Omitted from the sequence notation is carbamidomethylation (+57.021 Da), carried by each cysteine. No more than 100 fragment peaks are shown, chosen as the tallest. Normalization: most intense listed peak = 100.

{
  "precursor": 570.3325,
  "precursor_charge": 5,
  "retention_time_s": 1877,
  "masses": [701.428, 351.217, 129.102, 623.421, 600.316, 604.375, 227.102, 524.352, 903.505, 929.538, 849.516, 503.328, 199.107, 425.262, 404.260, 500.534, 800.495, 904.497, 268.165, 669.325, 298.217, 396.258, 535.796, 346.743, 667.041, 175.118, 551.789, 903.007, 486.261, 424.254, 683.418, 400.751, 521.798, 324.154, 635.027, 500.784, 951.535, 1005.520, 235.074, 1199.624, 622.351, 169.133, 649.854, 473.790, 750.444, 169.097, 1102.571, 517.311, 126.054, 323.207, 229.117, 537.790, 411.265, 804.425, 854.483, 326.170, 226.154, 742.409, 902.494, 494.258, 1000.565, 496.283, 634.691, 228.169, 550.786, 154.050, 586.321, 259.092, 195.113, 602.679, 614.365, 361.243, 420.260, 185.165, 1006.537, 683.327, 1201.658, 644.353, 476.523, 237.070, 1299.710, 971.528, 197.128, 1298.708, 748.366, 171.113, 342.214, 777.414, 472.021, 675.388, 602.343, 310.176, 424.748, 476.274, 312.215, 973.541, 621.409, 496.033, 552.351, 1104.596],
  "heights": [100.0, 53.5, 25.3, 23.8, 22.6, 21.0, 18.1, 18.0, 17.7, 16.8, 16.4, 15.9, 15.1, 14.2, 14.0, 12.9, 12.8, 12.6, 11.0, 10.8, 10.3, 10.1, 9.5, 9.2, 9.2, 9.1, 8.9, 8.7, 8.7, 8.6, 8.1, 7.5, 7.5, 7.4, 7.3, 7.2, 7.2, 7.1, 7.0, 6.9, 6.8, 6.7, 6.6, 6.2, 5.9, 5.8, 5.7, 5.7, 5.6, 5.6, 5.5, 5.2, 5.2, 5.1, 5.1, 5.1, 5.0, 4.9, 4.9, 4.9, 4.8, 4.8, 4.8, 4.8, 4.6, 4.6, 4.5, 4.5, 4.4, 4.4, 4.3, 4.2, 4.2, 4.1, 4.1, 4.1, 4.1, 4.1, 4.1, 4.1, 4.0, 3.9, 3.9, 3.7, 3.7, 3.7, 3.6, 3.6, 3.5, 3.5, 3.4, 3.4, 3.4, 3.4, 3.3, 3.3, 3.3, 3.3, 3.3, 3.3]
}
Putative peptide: VKKPAVPEPPPPKPVEEVEVPTVTKR [almost certain]
Calculated mass: 2846.6270 Da; Error: -0.3 ppm; Intensity explained: 63%; Backbone bonds with an ion: 15 of 25; Species: Homo sapiens; Order not shown by the fragments: V1-K2, K3-A5, P7-E8, P12-K13, P14-V18, T24-K25
Matched peaks: 169.10 int PA; 169.13 int VP-CO; 171.11 int AV; 175.12 y1; 195.11 int PP; 197.13 int VP; 199.11 int PT; 226.15 int KP; 227.10 int PE; 228.17 b2; 229.12 int VE; 259.09 int EE; 268.17 int PAV; 312.22 b6++; 323.21 int PPK; 324.15 int PEP; 326.17 int VPE; 342.21 y6-H2O++; 351.22 y6++; 396.26 int KPAV; 400.75 y7++; 404.26 y3; 420.26 int PPPK; 425.26 b8++; 473.79 b9++; 494.26 int PAVPE; 503.33 y4; 517.31 int PPPPK; 524.35 b5; 602.34 y16+++; 602.68 y16+++ isotope; 604.38 y5; 614.37 int PPPPKP; 623.42 b6; 634.69 y17+++; 635.03 y17+++ isotope; 667.04 y18+++; 683.42 b13++; 701.43 y6; 742.41 y20+++; 800.50 y7; 849.52 b8; 854.48 y15++; 903.01 y16++; 903.51 y16++ isotope; 929.54 y8; 951.54 y17++; 1104.60 y20-NH3++

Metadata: Biological source: Homo sapiens. The proteins underwent trypsin digestion. Tandem mass spectra were obtained by HCD.